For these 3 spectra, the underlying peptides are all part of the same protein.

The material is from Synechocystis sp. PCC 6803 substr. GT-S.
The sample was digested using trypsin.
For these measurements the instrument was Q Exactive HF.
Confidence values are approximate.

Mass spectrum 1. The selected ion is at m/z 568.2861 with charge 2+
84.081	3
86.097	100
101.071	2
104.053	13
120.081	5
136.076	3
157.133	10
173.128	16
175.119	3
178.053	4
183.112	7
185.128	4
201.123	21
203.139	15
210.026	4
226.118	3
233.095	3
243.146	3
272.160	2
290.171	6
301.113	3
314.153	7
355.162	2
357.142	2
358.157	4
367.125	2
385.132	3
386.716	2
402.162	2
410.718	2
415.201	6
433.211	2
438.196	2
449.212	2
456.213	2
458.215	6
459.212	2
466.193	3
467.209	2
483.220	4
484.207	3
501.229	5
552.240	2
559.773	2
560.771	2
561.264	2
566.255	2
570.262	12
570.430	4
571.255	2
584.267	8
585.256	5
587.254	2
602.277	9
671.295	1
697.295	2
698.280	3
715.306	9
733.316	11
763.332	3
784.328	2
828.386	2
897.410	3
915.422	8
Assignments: 203.14 y2, 290.17 y3, 301.11 b3, 402.16 b4, 501.23 b5, 602.28 b6, 733.32 b7, 185.13 y2-H2O, 272.16 y3-H2O, 385.13 b4-NH3, 483.22 b5-H2O, 484.21 b5-NH3, 584.27 b6-H2O, 585.26 b6-NH3, 715.31 b7-H2O, 828.39 b8-H2O, 915.42 b9-H2O, 101.07 a1, 559.77 prec-NH3++, 173.13 internal TV-CO, 183.11 internal TV-H2O, 201.12 internal TV, 233.10 internal TM, 433.21 internal TVTM, 86.10 immonium L/I, 104.05 immonium M
What it could be: {"QGDTVTMISLA": "near certain"}

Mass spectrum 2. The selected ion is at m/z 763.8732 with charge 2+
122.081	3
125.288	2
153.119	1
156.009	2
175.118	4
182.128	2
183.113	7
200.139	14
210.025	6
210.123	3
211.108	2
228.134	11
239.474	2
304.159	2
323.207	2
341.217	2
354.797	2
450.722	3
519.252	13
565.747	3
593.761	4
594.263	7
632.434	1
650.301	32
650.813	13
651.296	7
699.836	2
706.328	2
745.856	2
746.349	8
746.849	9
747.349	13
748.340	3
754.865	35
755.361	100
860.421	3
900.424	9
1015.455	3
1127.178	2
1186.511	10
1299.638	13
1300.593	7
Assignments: 175.12 y1, 304.16 y2, 519.25 y4, 650.30 y5, 900.42 y7, 450.72 y7++, 1015.46 y8, 1186.51 y10, 593.76 y10++, 699.84 y12++, 228.13 b2, 341.22 b3, 210.12 b2-H2O, 211.11 b2-NH3, 323.21 b3-H2O, 746.35 b7-H2O, 747.35 b7-NH3, 860.42 b8-NH3, 200.14 a2, 754.87 prec-H2O++, 755.36 prec-NH3++
What it could be: {"QVLGNDHLMSQER": "near certain"}

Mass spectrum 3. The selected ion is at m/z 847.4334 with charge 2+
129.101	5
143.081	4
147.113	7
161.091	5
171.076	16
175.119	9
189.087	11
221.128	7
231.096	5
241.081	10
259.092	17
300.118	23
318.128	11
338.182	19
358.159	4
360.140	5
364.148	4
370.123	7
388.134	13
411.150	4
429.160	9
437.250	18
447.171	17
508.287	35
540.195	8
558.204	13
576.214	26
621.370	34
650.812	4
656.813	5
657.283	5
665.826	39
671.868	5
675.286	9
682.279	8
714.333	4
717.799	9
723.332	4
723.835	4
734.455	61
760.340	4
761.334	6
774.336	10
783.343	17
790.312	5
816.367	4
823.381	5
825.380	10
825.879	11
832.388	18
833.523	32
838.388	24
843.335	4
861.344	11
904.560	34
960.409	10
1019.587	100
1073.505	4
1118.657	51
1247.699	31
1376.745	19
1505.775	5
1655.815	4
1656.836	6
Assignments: 175.12 y1, 338.18 y2, 437.25 y3, 508.29 y4, 621.37 y5, 734.46 y6, 833.52 y7, 904.56 y8, 1019.59 y9, 1118.66 y10, 1247.70 y11, 1376.75 y12, 1505.78 y13, 189.09 b2, 318.13 b3, 447.17 b4, 576.21 b5, 675.29 b6, 790.31 b7, 861.34 b8, 960.41 b9, 1073.51 b10, 171.08 b2-H2O, 300.12 b3-H2O, 429.16 b4-H2O, 558.20 b5-H2O, 843.34 b8-H2O, 161.09 a2, 231.10 internal TE, 241.08 internal EE-H2O, 259.09 internal EE, 358.16 internal EEV, 360.14 internal TEE, 370.12 internal EEE-H2O, 388.13 internal EEE
What it could be: {"STEEEVDAVILAVYR": "near certain"}

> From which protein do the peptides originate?
Phycobilisome 32.1 kDa linker polypeptide, phycocyanin-associated, rod 2 (cpcC2, P73204).

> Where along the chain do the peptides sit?
STEEEVDAVILAVYR (27-41), QVLGNDHLMSQER (42-54), QGDTVTMISLA (263-273).

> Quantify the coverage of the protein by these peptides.
They account for 39 of the protein's 273 residues (14%).